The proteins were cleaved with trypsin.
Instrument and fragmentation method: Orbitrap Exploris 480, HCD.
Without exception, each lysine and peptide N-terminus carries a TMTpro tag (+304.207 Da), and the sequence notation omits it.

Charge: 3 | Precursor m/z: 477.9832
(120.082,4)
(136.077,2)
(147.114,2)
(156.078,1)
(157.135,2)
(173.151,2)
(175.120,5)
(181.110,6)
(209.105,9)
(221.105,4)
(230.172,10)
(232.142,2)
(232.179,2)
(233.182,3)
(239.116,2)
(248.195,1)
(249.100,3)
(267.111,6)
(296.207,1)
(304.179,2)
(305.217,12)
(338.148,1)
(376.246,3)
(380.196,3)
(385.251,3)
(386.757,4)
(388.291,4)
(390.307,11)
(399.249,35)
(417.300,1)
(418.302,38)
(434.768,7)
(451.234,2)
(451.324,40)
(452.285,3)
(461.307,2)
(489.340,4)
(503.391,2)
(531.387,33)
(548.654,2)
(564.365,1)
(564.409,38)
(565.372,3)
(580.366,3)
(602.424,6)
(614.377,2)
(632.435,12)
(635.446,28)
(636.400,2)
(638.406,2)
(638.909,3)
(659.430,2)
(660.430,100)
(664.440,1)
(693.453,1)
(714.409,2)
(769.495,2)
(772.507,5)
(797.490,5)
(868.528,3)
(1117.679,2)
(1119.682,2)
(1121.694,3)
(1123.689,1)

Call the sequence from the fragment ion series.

The 3+ precursor ion, m/z 477.9832, has neutral mass 1430.928 Da.

Beginning at water plus a proton (19.018), read the y ions from the C-terminus:
y1 451.324: +432.306 = K(+304.21)
y2 564.409: +113.085 = L/I
y3 635.446: +71.037 = A
y4 772.507: +137.061 = H
Difference between MH+ and the last y ion: 659.43 = a stretch that the mass alone does not identify

Take a proton (1.007) as the start and read the b series from the N-terminus:
b1 418.302: +417.295 = L/I with the terminal +304.21
b2 531.387: +113.085 = L/I
b3 660.430: +129.043 = E
b4 797.490: +137.060 = H
b5 868.528: +71.038 = A
From the final b ion to the full peptide (MH+, water subtracted): 545.40 = a gap consistent with K(+304.21) + L/I

The peptide LLEHALK is the match, with a theoretical mass of 1430.911 Da. Caveat: nothing in these steps tells L from I.

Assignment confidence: 98%
What each peak is:
m/z 181.110: internal HA-CO
m/z 209.105: internal HA
m/z 239.116: internal EH-CO
m/z 249.100: internal EH-H2O
m/z 267.111: internal EH
m/z 305.217: cleaved tag
m/z 338.148: internal EHA
m/z 380.196: internal LEH
m/z 386.757: y4^2+
m/z 390.307: a1
m/z 399.249: b4^2+
m/z 418.302: b1
m/z 434.768: b5^2+
m/z 451.234: internal LEHA
m/z 451.324: y1
m/z 503.391: a2
m/z 531.387: b2
m/z 564.409: y2
m/z 632.435: a3
m/z 635.446: y3
m/z 660.430: b3
m/z 769.495: a4
m/z 772.507: y4
m/z 797.490: b4
m/z 868.528: b5